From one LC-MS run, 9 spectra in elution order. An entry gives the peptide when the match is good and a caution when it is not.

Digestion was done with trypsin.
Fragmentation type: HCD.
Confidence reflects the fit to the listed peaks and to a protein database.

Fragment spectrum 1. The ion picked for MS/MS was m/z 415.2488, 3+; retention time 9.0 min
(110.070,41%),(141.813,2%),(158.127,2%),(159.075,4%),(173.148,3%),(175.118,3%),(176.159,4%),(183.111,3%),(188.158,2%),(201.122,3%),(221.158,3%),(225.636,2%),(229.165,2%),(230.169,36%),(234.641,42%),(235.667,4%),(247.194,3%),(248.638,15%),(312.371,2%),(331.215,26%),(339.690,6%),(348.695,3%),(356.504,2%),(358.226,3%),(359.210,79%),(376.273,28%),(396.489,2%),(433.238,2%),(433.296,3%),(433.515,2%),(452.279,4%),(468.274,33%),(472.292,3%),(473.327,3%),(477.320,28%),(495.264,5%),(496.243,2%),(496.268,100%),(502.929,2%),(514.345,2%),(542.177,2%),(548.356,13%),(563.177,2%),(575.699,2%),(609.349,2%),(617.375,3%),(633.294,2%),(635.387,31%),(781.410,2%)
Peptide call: (tmt)-EHISATK(tmt)
How sure: probable, 85%
Fragment matches: 496.268: b2; 359.210: b1; 110.070: imm(H); 230.169: cleaved tag; 468.274: a2; 635.387: y4; 376.273: y1; 477.320: y2; 331.215: a1; 248.638: b2²⁺; 548.356: y3; 339.690: b4-H2O²⁺; 159.075: int(SA); 617.375: y4-H2O; 201.122: int(IS); 348.695: b4²⁺; 183.111: int(IS-H2O); 609.349: b3

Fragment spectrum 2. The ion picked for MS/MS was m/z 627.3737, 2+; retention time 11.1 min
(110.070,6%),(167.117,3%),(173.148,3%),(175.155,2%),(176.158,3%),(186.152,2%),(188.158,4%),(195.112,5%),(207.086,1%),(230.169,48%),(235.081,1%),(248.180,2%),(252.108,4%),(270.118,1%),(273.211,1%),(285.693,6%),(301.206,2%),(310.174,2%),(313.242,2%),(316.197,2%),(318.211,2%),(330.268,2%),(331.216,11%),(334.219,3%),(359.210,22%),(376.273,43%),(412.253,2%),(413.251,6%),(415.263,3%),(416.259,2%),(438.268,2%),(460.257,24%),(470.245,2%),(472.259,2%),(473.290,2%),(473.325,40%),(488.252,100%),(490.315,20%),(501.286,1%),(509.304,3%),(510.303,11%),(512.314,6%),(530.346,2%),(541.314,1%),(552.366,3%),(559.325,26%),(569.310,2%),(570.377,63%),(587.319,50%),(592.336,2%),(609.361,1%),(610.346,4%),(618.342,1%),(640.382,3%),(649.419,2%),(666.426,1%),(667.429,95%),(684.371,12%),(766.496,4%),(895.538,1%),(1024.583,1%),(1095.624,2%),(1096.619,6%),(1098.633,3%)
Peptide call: (tmt)-EEVPPPK(tmt)
How sure: probable, 90%
Fragment matches: 488.252: b2; 667.429: y4; 570.377: y3; 587.319: b3; 230.169: cleaved tag; 376.273: y1; 473.325: y2; 559.325: a3; 460.257: a2; 359.210: b1; 684.371: b4; 331.216: a1; 195.112: int(PP); 766.496: y5; 334.219: y4²⁺; 552.366: y3-H2O; 167.117: int(PP-CO); 470.245: b2-H2O; 649.419: y4-H2O; 569.310: b3-H2O; 895.538: y6

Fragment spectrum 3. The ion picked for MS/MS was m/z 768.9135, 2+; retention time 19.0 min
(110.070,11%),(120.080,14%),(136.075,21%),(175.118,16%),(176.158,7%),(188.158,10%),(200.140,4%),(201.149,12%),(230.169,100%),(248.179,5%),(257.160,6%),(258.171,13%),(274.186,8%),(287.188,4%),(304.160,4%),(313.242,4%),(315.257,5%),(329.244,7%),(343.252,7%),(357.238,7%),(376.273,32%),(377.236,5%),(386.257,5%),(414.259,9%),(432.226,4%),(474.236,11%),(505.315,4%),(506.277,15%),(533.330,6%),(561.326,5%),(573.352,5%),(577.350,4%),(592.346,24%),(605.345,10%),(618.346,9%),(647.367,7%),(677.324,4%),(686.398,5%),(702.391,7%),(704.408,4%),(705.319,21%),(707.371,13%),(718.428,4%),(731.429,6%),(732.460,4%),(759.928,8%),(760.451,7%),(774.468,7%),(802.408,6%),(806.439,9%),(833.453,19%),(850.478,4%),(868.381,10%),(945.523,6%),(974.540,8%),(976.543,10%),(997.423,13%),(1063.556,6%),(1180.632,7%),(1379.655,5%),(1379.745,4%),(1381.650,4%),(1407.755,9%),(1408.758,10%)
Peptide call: no peptide assigned

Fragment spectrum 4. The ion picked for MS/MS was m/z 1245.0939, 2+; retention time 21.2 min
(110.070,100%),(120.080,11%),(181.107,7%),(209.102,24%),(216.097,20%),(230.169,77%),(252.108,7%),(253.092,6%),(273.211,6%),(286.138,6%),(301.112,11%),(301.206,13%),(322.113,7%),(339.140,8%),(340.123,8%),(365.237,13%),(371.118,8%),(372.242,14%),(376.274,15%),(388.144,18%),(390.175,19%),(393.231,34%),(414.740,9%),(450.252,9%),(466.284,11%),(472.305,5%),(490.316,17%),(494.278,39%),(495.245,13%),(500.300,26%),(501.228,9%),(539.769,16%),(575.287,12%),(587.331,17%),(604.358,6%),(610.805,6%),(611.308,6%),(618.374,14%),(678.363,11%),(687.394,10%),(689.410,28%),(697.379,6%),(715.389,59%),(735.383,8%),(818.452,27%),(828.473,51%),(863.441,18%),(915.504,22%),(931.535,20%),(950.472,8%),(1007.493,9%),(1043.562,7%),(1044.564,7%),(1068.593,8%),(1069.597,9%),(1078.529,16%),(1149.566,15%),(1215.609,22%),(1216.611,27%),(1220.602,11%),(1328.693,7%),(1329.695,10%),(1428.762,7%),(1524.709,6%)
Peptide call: not identified

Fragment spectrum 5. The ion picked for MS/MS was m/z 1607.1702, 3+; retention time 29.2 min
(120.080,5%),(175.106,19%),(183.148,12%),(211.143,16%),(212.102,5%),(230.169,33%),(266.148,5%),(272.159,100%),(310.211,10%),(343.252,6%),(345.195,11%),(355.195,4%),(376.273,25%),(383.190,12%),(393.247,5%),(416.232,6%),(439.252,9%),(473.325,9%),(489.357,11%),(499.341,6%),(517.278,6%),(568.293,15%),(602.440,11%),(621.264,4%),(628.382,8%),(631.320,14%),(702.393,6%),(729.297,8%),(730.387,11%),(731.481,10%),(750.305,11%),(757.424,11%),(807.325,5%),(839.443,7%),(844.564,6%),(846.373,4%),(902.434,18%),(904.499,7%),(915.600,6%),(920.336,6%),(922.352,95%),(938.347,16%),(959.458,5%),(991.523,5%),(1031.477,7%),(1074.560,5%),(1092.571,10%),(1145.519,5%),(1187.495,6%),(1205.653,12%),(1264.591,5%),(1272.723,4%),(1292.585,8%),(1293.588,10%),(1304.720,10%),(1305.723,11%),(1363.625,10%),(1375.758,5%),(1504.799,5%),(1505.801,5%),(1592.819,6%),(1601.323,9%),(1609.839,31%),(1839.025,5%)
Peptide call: (tmt)-AVMLMTSIWIFSFFSFLIPFIEVNFFSLQSGNAWENK(tmt)
How sure: possible, 60%
Other candidates: (tmt)-GLQDRGQIQSQSQRPVFLNAVQAVFQEGPC(cam)VYAASDLRK(tmt) [unlikely, 15%]
Fragment matches (best match): 230.169: cleaved tag; 1609.839: b12; 376.273: y1; 757.424: b5-H2O; 1592.819: y12-NH3; 1505.801: b11-H2O 13C; 1504.799: b11-H2O; 1375.758: b10; 120.080: imm(F)

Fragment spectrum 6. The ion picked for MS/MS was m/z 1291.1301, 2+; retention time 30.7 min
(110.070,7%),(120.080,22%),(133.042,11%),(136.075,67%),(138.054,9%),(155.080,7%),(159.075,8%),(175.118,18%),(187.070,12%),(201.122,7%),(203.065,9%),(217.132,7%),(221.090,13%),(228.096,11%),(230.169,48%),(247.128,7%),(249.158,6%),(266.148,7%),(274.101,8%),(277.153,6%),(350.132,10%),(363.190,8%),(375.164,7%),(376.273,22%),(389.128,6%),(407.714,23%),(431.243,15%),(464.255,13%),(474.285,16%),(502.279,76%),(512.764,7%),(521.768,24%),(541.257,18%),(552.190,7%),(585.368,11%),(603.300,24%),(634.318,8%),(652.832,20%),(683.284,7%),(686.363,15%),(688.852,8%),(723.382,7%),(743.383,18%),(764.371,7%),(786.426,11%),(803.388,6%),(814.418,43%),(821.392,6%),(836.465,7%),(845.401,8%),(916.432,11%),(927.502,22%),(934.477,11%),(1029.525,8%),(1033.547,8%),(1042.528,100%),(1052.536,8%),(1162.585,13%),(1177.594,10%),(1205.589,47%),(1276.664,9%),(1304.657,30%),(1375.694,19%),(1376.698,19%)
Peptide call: no reliable match

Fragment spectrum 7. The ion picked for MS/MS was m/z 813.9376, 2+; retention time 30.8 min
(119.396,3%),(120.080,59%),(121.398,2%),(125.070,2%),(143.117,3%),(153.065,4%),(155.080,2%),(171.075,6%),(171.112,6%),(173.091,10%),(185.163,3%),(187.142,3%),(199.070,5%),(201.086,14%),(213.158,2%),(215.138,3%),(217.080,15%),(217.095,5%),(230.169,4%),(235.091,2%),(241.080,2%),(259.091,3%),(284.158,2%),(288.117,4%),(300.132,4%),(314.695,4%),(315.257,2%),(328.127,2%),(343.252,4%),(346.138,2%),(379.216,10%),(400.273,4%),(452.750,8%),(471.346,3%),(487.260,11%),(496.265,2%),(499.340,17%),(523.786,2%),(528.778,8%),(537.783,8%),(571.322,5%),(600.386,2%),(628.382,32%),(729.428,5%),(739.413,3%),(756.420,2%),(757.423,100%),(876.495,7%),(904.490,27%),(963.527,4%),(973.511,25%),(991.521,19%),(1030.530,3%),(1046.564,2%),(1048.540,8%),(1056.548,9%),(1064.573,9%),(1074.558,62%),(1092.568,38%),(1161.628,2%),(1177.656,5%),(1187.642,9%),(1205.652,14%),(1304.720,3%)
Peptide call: unidentified

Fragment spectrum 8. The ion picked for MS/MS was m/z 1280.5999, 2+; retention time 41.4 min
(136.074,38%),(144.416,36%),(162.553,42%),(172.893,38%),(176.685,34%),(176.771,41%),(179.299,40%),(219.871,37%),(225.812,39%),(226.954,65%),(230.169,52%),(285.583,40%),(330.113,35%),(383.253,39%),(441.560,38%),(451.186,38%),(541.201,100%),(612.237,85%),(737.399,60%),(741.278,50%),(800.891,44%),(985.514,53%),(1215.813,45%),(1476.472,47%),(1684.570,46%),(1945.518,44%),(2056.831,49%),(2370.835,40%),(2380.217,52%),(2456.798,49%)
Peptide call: (ac)-MGFFSENSERNESVVSSPASK(tmt)
How sure: possible, 40%
Fragment matches: 612.237: b5; 230.169: cleaved tag; 741.278: b6

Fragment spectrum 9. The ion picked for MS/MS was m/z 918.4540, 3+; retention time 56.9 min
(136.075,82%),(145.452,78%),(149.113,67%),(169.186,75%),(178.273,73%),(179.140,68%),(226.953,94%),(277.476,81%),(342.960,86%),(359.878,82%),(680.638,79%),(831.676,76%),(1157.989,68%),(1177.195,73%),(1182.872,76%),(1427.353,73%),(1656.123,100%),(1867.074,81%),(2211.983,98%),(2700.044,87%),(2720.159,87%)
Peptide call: unassigned